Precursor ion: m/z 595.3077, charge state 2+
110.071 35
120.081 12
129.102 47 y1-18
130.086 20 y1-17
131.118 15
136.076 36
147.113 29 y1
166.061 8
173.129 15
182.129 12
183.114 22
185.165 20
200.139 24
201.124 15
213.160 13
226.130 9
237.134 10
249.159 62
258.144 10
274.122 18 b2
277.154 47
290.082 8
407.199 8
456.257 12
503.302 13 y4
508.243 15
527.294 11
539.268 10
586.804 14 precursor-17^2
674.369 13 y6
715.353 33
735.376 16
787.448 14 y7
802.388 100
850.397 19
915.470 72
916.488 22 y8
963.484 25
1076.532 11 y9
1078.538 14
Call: LC(cam)ELGNPMKK
Certainty: 99%
Modifications: carbamidomethylation on C2
Chemical formula: C50H88N14O15S2
Calculated monoisotopic mass: 1188.5995 Da
Precursor mass error: +1.1 ppm
Intensity explained: 22%
Backbone bonds with an ion: 6 of 9
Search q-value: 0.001
Source protein: Integrin alpha-IIb (ITGA2B, P08514)
Protein positions: 717-726
Species: Homo sapiens
Observed mass: 1188.601 Da

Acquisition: The sample was sourced from Homo sapiens. Proteins adsorbed to used hemodialysis filter membranes from end-stage renal disease patients were eluted with a chaotropic buffer and characterised by shotgun proteomics to define a core membrane-bound proteome. The design covers inter-patient variability (one dialyzer per patient, helixone versus standard polysulfone membranes) and intra-patient stability (four dialyzers of one patient over 10 days). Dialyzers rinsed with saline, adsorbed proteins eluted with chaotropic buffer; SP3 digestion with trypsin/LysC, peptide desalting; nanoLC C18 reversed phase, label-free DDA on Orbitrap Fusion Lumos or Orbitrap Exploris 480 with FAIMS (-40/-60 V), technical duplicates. Sample conditions: material: hemodialysis membrane eluate; clinical group: end stage renal disease; treatment: hemodialysis; extract: chaotropic buffer elution; time: day 5; method: Orbitrap Exploris 480 with FAIMS. The digesting enzyme was trypsin. The technique used to fragment the peptides was HCD.